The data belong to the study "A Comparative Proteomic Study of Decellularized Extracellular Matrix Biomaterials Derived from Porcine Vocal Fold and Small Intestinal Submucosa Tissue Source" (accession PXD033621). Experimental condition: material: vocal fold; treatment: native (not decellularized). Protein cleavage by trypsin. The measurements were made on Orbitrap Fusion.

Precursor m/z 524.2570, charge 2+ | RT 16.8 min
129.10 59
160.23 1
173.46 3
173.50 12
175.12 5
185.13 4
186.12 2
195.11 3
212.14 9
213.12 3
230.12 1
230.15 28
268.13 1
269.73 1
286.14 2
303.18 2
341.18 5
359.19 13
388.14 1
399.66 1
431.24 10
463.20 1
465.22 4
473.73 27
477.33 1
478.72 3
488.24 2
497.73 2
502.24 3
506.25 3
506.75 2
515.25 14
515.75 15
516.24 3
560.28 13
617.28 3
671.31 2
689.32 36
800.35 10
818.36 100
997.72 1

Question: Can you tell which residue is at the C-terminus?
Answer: Arginine, i.e. R.

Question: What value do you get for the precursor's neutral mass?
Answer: From (m/z − 1.00728) × 2 we get 1046.499 Da.

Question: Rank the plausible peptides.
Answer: TKEEEQQR
Conf.: 99%

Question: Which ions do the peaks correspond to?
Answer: y1 = 175.12; y2 = 303.18; y3 = 431.24; y4 = 560.28; y5 = 689.32; y6 = 818.36; y7(2+) = 473.73; b2 = 230.15; b3 = 359.19; b4 = 488.24; b5 = 617.28; y5-H2O = 671.31; y6-H2O = 800.35; y7-NH3(2+) = 465.22; b2-H2O = 212.14; b2-NH3 = 213.12; b3-H2O = 341.18; parent-H2O(2+) = 515.25; parent-NH3(2+) = 515.75

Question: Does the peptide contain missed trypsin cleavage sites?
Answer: 1 left uncut: after K2.

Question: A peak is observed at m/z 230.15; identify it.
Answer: The annotation at m/z 230.15 is b2, which stands for the first 2 residues (TK), charge 1+.

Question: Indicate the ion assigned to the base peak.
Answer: That peak, m/z 818.36, is y6: the last 6 residues (EEEQQR), charge 1+.

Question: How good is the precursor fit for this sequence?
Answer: Calculated m/z 524.2569 implies an error of +0.2 ppm.